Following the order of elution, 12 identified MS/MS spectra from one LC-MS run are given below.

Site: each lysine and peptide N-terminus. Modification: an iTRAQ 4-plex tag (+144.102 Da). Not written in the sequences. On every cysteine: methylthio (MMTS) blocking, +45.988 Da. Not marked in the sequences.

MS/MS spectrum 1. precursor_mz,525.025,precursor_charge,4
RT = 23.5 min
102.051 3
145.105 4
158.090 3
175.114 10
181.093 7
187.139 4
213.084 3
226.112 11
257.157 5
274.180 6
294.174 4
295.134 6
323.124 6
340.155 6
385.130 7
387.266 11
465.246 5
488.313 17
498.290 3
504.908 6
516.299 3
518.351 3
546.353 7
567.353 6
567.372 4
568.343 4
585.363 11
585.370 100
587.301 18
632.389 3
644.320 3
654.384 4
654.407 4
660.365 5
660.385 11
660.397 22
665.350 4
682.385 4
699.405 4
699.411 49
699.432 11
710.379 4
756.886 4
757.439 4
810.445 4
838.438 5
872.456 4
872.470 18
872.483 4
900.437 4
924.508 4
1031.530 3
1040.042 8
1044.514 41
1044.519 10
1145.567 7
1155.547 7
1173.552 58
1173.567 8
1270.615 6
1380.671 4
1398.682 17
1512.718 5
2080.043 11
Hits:
1. KENPDGDEPQNPTLVR: firm
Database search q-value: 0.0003 | Protein's organism: Arabidopsis thaliana | Precursor neutral mass: 2096.071 Da
Peaks accounted for:
387.27 → y3
488.31 → y4
585.37 → y5
699.41 → y6
924.51 → y8
546.35 → b2
660.40 → b3
757.44 → b4
872.47 → b5
465.25 → b6^2+
1044.52 → b7
1173.57 → b8
1270.62 → b9
1398.68 → b10
1512.72 → b11
158.09 → y1-NH3
257.16 → y2-NH3
567.35 → y5-H2O
568.34 → y5-NH3
682.39 → y6-NH3
810.45 → y7-NH3
1155.55 → b8-H2O
1380.67 → b10-H2O
518.35 → a2
632.39 → a3
1145.57 → a8

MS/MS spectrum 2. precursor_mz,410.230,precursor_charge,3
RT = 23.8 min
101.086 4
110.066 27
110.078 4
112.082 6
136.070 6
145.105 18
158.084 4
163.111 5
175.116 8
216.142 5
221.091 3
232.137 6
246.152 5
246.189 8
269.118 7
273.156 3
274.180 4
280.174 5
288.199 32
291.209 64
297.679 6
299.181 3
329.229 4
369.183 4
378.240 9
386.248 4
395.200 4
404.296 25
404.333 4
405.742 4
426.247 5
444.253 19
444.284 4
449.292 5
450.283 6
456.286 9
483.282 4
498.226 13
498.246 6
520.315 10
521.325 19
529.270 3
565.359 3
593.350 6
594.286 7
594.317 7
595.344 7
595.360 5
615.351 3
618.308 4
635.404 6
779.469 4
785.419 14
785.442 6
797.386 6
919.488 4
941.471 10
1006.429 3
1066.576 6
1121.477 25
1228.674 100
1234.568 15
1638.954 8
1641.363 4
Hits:
1. ALDERPDIR: good
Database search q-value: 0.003 | Precursor neutral mass: 1227.668 Da
Peaks accounted for:
175.12 → y1
288.20 → y2
785.42 → y6
216.14 → b1
329.23 → b2
444.25 → b3
941.47 → b7
426.25 → b3-H2O

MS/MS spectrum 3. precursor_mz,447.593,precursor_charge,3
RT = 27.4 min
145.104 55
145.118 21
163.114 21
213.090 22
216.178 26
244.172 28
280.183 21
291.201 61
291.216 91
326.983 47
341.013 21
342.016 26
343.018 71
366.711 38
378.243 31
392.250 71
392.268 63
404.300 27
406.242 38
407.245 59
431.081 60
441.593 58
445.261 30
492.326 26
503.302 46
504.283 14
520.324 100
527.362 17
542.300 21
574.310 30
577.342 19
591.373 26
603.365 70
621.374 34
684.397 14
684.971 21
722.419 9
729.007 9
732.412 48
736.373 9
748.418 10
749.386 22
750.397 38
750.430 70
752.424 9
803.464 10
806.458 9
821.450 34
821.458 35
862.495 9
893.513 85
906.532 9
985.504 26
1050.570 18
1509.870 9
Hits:
1. VYITEAQTK: firm
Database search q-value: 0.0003 | Precursor neutral mass: 1339.757 Da
Peaks accounted for:
291.22 → y1
392.27 → y2
591.37 → y4
407.25 → b2
520.32 → b3
621.37 → b4
750.43 → b5
821.45 → b6
1050.57 → b8
503.30 → y3-NH3
603.37 → b4-H2O
732.41 → b5-H2O
492.33 → a3
441.59 → p-H2O^3+

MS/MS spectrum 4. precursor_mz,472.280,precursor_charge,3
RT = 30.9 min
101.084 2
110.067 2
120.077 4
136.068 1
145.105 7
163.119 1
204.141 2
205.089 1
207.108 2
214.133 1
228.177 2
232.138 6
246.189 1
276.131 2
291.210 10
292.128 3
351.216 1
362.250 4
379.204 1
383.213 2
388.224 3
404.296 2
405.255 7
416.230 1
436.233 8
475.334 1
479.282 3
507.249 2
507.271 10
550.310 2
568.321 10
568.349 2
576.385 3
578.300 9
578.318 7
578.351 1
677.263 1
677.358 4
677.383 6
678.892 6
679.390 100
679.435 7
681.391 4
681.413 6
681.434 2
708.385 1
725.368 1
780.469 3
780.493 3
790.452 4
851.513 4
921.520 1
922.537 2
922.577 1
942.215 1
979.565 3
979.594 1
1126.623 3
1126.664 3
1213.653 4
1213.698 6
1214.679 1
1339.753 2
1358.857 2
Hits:
1. THLETITLAK: good
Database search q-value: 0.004 | Precursor neutral mass: 1413.818 Da
Peaks accounted for:
291.21 → y1
362.25 → y2
475.33 → y3
576.39 → y4
383.21 → b2
708.39 → b5-H2O

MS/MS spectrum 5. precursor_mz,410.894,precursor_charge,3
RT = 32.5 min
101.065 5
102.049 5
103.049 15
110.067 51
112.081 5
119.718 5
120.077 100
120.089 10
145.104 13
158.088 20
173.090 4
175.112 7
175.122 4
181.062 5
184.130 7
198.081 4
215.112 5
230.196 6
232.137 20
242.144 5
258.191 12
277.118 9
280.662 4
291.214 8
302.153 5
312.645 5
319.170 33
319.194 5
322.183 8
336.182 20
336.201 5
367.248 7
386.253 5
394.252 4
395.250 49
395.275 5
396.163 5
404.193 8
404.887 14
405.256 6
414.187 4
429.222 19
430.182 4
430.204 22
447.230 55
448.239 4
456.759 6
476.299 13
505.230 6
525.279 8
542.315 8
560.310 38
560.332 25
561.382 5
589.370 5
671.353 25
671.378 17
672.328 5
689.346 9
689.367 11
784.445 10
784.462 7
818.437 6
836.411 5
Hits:
1. LFALHTGDGR: good
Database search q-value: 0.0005 | Precursor neutral mass: 1229.660 Da
Peaks accounted for:
175.12 → y1
232.14 → y2
404.19 → y4
505.23 → y5
258.19 → b1
405.26 → b2
476.30 → b3
589.37 → b4
158.09 → y1-NH3
215.11 → y2-NH3
312.65 → y6-H2O^2+
230.20 → a1
561.38 → a4
404.89 → p-H2O^3+

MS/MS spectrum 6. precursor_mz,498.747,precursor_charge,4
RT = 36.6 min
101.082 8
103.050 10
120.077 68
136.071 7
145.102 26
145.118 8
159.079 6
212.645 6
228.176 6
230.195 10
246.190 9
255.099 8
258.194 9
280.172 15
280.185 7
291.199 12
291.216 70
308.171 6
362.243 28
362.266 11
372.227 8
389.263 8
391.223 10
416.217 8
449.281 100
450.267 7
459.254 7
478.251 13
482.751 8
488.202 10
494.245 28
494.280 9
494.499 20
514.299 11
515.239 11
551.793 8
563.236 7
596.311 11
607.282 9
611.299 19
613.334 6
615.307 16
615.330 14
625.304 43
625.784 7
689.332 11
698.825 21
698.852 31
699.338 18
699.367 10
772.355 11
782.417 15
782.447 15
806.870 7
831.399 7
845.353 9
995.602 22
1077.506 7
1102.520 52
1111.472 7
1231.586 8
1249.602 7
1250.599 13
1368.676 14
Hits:
1. INQDTDRDFFM(+15.99)SAK: firm
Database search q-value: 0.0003 | Precursor neutral mass: 1990.959 Da
Peaks accounted for:
291.22 → y1
449.28 → y3
596.31 → y4
689.33 → y10^2+
258.19 → b1
615.33 → b4
831.40 → b6
494.25 → b7^2+
1102.52 → b8
1249.60 → b9
625.30 → b9^2+
698.83 → b10^2+
772.36 → b11^2+
699.34 → b5-NH3
1231.59 → b9-H2O
806.87 → b12-H2O^2+
230.20 → a1
482.75 → p-CH4SO^4+
494.50 → p-NH3^4+

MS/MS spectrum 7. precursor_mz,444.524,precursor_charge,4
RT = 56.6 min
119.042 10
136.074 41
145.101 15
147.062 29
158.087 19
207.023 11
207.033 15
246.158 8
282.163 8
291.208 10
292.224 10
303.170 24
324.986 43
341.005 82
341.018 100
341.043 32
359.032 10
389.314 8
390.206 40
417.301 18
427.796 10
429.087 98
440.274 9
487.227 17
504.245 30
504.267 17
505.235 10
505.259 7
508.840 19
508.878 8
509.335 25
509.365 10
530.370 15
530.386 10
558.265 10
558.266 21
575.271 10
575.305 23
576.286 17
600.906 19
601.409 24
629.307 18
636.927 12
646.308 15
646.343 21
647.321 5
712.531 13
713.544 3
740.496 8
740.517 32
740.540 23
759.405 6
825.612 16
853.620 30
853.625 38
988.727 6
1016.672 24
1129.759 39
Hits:
1. KLPLIYLAANSGAR: firm
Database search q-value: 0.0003 | Precursor neutral mass: 1774.067 Da
Peaks accounted for:
246.16 → y2
303.17 → y3
390.21 → y4
504.25 → y5
759.41 → y8
417.30 → b1
530.39 → b2
740.52 → b4
853.62 → b5
1016.67 → b6
508.84 → b6^2+
1129.76 → b7
600.91 → b8^2+
487.23 → y5-NH3
558.27 → y6-NH3
629.31 → y7-NH3
389.31 → a1
712.53 → a4
825.61 → a5
440.27 → p-NH3^4+
136.07 → immonium Y
601.41 → b8^2+ isotope

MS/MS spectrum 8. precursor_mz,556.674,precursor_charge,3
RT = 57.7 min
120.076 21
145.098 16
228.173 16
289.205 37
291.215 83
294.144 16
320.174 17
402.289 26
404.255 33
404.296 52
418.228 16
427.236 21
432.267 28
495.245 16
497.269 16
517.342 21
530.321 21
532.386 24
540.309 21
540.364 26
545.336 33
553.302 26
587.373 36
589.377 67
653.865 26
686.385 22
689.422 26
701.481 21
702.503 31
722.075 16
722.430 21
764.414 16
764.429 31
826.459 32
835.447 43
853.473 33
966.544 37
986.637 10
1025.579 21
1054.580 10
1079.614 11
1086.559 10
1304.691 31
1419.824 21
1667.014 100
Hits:
1. HTNIATALLGQIK: good
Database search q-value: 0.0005 | Precursor neutral mass: 1667.000 Da
Peaks accounted for:
291.22 → y1
404.30 → y2
589.38 → y4
853.47 → b7
427.24 → b7^2+
966.54 → b8
1079.61 → b9
540.31 → b9^2+
764.41 → b6-H2O
835.45 → b7-H2O
418.23 → b7-H2O^2+

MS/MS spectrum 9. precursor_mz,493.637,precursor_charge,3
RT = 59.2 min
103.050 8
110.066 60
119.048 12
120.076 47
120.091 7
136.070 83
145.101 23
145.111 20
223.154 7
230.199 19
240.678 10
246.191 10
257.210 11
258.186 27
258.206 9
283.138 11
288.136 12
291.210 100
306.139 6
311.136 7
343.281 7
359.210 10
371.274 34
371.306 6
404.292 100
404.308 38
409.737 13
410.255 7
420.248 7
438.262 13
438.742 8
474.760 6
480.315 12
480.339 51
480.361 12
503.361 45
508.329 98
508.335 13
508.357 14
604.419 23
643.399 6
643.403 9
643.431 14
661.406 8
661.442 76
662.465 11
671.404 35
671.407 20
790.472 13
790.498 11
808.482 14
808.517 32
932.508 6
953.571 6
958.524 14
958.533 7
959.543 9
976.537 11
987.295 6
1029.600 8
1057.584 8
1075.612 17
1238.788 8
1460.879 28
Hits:
1. LLHYFGTVLK: firm
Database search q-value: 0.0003 | Precursor neutral mass: 1477.889 Da
Peaks accounted for:
291.21 → y1
404.29 → y2
503.36 → y3
604.42 → y4
661.44 → y5
808.52 → y6
371.27 → b2
508.34 → b3
671.40 → b4
409.74 → b5^2+
976.54 → b7
1075.61 → b8
643.43 → y5-H2O
790.50 → y6-H2O
953.57 → y7-H2O
958.52 → b7-H2O
1057.58 → b8-H2O
230.20 → a1
343.28 → a2
480.34 → a3
643.40 → a4
311.14 → int YF
145.11 → cleaved tag

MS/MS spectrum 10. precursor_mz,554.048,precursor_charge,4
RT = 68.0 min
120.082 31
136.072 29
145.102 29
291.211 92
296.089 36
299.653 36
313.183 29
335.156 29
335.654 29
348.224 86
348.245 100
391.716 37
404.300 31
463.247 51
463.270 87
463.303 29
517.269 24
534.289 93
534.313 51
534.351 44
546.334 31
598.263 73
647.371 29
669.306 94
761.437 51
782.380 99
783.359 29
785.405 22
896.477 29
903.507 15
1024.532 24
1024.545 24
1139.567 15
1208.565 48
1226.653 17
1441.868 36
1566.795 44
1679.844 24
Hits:
1. SHDNALIEDSIINIADGK: firm
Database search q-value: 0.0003 | Precursor neutral mass: 2212.163 Da
Peaks accounted for:
291.21 → y1
463.27 → y3
761.44 → y6
598.26 → b4
669.31 → b5
335.16 → b5^2+
782.38 → b6
1024.53 → b8
1139.57 → b9
1566.80 → b13
1679.84 → b14
517.27 → y4-NH3
1208.57 → b10-H2O

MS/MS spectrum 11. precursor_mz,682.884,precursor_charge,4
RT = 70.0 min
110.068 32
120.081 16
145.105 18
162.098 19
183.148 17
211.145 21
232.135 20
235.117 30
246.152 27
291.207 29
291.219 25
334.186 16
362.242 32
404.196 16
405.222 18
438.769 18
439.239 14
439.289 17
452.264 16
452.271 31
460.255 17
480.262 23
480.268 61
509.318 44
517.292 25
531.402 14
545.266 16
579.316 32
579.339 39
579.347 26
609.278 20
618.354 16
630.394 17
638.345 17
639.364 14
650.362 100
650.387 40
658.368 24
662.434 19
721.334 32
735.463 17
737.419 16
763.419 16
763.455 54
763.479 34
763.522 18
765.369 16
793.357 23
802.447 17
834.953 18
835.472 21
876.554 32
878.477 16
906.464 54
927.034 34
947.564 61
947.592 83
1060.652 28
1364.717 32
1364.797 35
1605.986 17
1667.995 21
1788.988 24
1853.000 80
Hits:
1. TPHVAIIPSPGM(+15.99)GHLIPLVEFAK: firm
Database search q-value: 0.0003 | Precursor neutral mass: 2727.507 Da
Peaks accounted for:
291.22 → y1
509.32 → y3
737.42 → y5
947.56 → y7
1060.65 → y8
878.48 → y15^2+
1853.00 → y16
246.15 → b1
480.27 → b3
579.34 → b4
650.36 → b5
763.46 → b6
876.55 → b7
438.77 → b7^2+
579.35 → b10^2+
834.95 → b15^2+
452.27 → a3
735.46 → a6
334.19 → int PHV
405.22 → int PHVA
609.28 → int PGM(+15.99)GHL
120.08 → immonium F

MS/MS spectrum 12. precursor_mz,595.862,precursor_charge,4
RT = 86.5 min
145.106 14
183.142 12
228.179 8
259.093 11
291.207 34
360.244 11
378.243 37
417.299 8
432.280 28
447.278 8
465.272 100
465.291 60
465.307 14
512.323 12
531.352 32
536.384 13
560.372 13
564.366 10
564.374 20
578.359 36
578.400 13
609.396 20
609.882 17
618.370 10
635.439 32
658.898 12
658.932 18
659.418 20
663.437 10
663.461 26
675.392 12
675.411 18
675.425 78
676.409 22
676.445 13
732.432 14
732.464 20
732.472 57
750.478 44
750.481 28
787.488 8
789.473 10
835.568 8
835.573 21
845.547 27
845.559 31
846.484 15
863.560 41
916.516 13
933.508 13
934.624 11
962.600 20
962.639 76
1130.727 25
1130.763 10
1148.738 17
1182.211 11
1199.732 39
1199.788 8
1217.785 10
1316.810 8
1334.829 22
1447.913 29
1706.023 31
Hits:
1. KFVSIVVSSVLSGNPLSSK: firm
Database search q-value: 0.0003 | Precursor neutral mass: 2379.419 Da
Peaks accounted for:
378.24 → y2
465.27 → y3
578.36 → y4
675.41 → y5
789.47 → y6
846.48 → y7
933.51 → y8
417.30 → b1
564.37 → b2
663.44 → b3
750.48 → b4
863.56 → b5
432.28 → b5^2+
962.64 → b6
531.35 → b7^2+
1148.74 → b8
1334.83 → b10
1447.91 → b11
1706.02 → b14
732.46 → b4-H2O
845.55 → b5-H2O
1130.73 → b8-H2O
609.88 → b9-NH3^2+
1316.81 → b10-H2O
659.42 → b10-NH3^2+
787.49 → b13-H2O^2+
536.38 → a2
635.44 → a3
835.57 → a5

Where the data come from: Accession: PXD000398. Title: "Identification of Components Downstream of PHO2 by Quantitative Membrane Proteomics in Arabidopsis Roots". The sample was prepared from Arabidopsis thaliana. Sample conditions: material: root; fraction: SCX fraction 48. Digestion of the proteins employed trypsin. Instrument: TripleTOF 5600.